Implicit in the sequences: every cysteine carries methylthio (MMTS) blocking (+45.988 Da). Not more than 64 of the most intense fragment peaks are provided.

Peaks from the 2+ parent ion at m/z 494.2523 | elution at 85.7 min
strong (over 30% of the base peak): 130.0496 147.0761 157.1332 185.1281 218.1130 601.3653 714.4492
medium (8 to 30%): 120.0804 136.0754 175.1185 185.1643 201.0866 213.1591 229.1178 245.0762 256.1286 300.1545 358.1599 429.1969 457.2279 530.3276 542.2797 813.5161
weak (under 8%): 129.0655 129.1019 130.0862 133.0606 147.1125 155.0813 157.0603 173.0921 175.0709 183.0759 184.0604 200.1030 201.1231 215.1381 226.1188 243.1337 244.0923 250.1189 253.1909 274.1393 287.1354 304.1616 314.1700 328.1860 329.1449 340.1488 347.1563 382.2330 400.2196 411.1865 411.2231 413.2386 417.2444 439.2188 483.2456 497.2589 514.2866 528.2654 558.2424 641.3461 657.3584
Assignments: 129.0655 is y1-H2O; 130.0496 is y1-NH3; 147.0761 is y1; 157.1332 is a2; 185.1281 is b2; 185.1643 is int LV-CO; 200.1030 is y2-H2O; 201.0866 is y2-NH3; 201.1231 is int DL-CO; 213.1591 is int LV; 215.1381 is int LE-CO; 218.1130 is y2; 229.1178 is int DL; 243.1337 is int LE; 245.0762 is int ED; 300.1545 is int VEA; 314.1700 is b3; 328.1860 is int DLV; 329.1449 is y3-H2O; 340.1488 is int LED-H2O; 347.1563 is y3; 358.1599 is int LED; 411.1865 is b4-H2O; 413.2386 is int LVEA; 429.1969 is b4; 457.2279 is int EDLV; 514.2866 is a5; 542.2797 is b5; 641.3461 is b6
Sequence: ALEDLVEAQ
Probability: 0.99
Alternative assignments: none in contention
Theoretical neutral mass: 986.4920 Da; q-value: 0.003; Precursor neutral mass: 986.490 Da; Termini: one end was not made by the enzyme; Order not fixed by the main ion series: A1-L2

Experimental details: Source organism: Marchantia polymorpha. enzyme=trypsin. Which instrument and fragmentation? Orbitrap Exploris 480 and HCD.